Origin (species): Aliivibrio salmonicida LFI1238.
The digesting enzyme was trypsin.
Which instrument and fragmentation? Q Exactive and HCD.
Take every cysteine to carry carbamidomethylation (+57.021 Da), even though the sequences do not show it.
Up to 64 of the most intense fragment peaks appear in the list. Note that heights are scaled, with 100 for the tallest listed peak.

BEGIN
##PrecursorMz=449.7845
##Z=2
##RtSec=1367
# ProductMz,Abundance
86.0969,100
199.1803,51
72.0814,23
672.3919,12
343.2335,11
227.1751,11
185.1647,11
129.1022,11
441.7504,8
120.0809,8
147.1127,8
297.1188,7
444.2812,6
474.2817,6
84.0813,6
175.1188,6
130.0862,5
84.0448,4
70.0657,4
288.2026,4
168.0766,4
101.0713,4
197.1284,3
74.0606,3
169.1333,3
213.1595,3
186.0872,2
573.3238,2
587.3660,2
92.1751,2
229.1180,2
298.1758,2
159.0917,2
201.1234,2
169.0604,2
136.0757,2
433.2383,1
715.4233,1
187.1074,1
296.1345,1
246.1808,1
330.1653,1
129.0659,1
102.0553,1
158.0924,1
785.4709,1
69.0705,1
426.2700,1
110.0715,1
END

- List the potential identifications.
  #1 LIVETPVK | near certain

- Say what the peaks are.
  y1+ (147.1127), y2+ (246.1808), y3+ (343.2335), y4+ (444.2812), y5+ (573.3238), y6+ (672.3919), y7+ (785.4709), b2+ (227.1751), y1-H2O+ (129.1022), y1-NH3+ (130.0862), y4-H2O+ (426.2700), a2+ (199.1803), int(PV-CO) (169.1333), int(IV-CO) (185.1647), int(PV) (197.1284), int(VE-CO) (201.1234), int(IV) (213.1595), int(VE) (229.1180), int(TPV) (298.1758), int(VET) (330.1653), immonium P (70.0657), immonium V (72.0814), immonium T (74.0606), immonium E-H2O (84.0448), immonium K-NH3 (84.0813), immonium L/I (86.0969), immonium E (102.0553)

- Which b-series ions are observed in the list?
  b2.

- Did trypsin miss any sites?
  No.

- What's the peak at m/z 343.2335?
  Peak m/z 343.2335 -> y3+: the last 3 residues (PVK), charge 1+.

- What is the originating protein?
  Chaperone protein DnaJ (dnaJ, B6EKA0), residues 329 to 336.